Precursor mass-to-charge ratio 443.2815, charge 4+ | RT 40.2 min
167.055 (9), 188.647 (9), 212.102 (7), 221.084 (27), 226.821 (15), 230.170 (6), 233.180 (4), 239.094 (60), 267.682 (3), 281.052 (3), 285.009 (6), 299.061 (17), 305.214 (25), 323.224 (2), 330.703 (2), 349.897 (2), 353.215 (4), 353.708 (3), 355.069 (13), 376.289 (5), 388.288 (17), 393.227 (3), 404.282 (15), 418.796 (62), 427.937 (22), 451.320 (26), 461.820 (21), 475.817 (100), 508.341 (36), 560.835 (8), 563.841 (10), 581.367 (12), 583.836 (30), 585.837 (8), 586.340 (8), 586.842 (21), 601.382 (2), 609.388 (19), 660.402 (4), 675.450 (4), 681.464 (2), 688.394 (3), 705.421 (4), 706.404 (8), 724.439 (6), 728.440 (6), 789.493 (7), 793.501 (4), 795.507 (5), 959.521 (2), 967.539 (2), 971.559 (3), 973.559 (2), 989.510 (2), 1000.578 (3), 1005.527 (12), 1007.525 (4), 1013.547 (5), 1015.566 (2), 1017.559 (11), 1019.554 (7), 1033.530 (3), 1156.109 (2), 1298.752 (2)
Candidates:
1. [TMTpro]-VK[TMTpro]NPNTGK[TMTpro] (99%)
Chemical formula: C60[13C]21H139N15[15N]6O21; Precursor mass error: -0.7 ppm; Share of listed intensity explained: 43%; Backbone bonds with an ion: 6 of 7; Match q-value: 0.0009; Observed mass: 1769.097 Da
Ion assignments:
167.055 9 ?
188.647 9 ?
212.102 7 ?
221.084 27 ?
226.821 15 ?
230.170 6 ?
233.180 4 ?
239.094 60 ?
267.682 3 ?
281.052 3 ?
285.009 6 ?
299.061 17 ?
305.214 25 intact tag
323.224 2 ?
330.703 2 ?
349.897 2 ?
353.215 4 y4-18^2+
353.708 3 y4-17^2+
355.069 13 ?
376.289 5 a1
388.288 17 ?
393.227 3 ?
404.282 15 b1
418.796 62 b2^2+
427.937 22 ?
451.320 26 y1
461.820 21 ?
475.817 100 b3^2+
508.341 36 y2
560.835 8 ?
563.841 10 ?
581.367 12 b5^2+
583.836 30 ?
585.837 8 ?
586.340 8 ?
586.842 21 ?
601.382 2 ?
609.388 19 y3
660.402 4 b7^2+
675.450 4 ?
681.464 2 ?
688.394 3 ?
705.421 4 y4-18
706.404 8 y4-17
724.439 6 ?
728.440 6 ?
789.493 7 ?
793.501 4 ?
795.507 5 ?
959.521 2 ?
967.539 2 ?
971.559 3 ?
973.559 2 ?
989.510 2 ?
1000.578 3 ?
1005.527 12 ?
1007.525 4 ?
1013.547 5 ?
1015.566 2 ?
1017.559 11 ?
1019.554 7 ?
1033.530 3 ?
1156.109 2 ?
1298.752 2 ?

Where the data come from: The protease here was trypsin. Acquisition instrument: Orbitrap Fusion Lumos.